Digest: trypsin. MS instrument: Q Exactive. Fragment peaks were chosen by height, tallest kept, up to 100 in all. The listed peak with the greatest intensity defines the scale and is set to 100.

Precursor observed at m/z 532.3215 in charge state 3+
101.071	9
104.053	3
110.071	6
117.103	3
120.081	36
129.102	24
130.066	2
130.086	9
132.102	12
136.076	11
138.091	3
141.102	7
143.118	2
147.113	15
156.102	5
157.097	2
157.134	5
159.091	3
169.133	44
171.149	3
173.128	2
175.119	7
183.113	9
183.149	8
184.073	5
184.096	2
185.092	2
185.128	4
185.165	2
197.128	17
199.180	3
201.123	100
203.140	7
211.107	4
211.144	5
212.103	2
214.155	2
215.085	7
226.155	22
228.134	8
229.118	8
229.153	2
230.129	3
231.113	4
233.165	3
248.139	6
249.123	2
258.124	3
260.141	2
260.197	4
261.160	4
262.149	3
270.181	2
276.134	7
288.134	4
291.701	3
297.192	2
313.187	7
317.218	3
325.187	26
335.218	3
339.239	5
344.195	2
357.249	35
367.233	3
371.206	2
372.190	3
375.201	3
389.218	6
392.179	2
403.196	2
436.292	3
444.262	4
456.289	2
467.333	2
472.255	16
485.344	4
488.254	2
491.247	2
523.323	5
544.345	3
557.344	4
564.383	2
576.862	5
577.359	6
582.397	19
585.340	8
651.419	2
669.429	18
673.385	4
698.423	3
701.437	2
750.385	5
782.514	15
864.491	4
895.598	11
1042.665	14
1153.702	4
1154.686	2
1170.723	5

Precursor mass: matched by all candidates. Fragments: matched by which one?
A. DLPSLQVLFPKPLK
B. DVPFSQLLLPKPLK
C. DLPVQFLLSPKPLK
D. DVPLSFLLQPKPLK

Option C: DLPVQFLLSPKPLK. Counting the matched b and y ions gives 7 for A, 6 for B, 13 for C and 7 for D.

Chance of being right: 99%
Assignments: 147.113 y1; 260.197 y2; 357.249 y3; 485.344 y4; 582.397 y5; 291.701 y5^2; 669.429 y6; 335.218 y6^2; 782.514 y7; 895.598 y8; 1042.665 y9; 1170.723 y10; 456.289 y12^3; 229.118 b2; 129.102 y1-18; 130.086 y1-17; 339.239 y3-18; 467.333 y4-18; 651.419 y6-18; 1153.702 y10-17; 576.862 y10-18^2; 211.107 b2-18; 201.123 a2; 157.097 internal-SP-28; 169.133 internal-PV-28; 183.149 internal-LP-28; 185.092 internal-SP; 197.128 internal-PV; 211.144 internal-LP; 226.155 internal-PK; 228.134 internal-VQ; 233.165 internal-FL-28; 248.139 internal-QF-28; 261.160 internal-FL; 276.134 internal-QF; 313.187 internal-SPK; 325.187 internal-PVQ; 375.201 internal-VQF; 389.218 internal-QFL; 436.292 internal-PKPL; 472.255 internal-PVQF; 585.340 internal-PVQFL; 698.423 internal-PVQFLL; 101.071 Q immonium; 120.081 F immonium; 577.359 y10-18^2 isotope